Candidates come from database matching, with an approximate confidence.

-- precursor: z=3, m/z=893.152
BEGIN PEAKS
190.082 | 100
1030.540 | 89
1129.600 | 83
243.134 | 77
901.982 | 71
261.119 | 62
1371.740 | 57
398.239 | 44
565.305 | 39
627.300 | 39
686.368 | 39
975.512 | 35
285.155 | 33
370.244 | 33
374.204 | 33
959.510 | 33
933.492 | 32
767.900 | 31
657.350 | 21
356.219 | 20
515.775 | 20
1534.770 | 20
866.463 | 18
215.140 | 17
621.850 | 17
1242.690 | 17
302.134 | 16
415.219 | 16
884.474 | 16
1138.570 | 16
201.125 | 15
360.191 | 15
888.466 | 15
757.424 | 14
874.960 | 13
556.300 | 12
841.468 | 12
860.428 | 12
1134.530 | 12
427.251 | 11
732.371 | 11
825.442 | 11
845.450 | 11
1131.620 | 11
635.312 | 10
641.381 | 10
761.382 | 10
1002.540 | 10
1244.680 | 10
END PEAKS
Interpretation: IGVGAPVYMAAVLEYLTAEILELAGN (0.90)
PTMs: none
Elemental formula: C123H197N27O37S
Calculated mass: 2676.4084 Da
Taxon: Mus musculus
Measured neutral mass: 2676.434 Da
Peptide ends: one end was not made by the enzyme
Residues whose order the peaks leave open: I1-A5, P6-Y8, Y15-E22, G25-N26
Matched peaks: 190.082 -> y2, 215.140 -> LT internal, 243.134 -> LE internal, 261.119 -> y3, 285.155 -> GVGA internal, 302.134 -> TAE internal, 356.219 -> EIL internal, 360.191 -> PVY internal, 370.244 -> a5, 374.204 -> y4, 398.239 -> b5, 415.219 -> LTAE internal, 757.424 -> b8, 888.466 -> b9, 959.510 -> b10, 1002.540 -> a11, 1030.540 -> b11, 1129.600 -> b12, 1242.690 -> b13, 1371.740 -> b14

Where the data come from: organism=Mus musculus. Experimental condition: material: brain. Cleavage enzyme: trypsin. What were the spectra measured on? Q Exactive.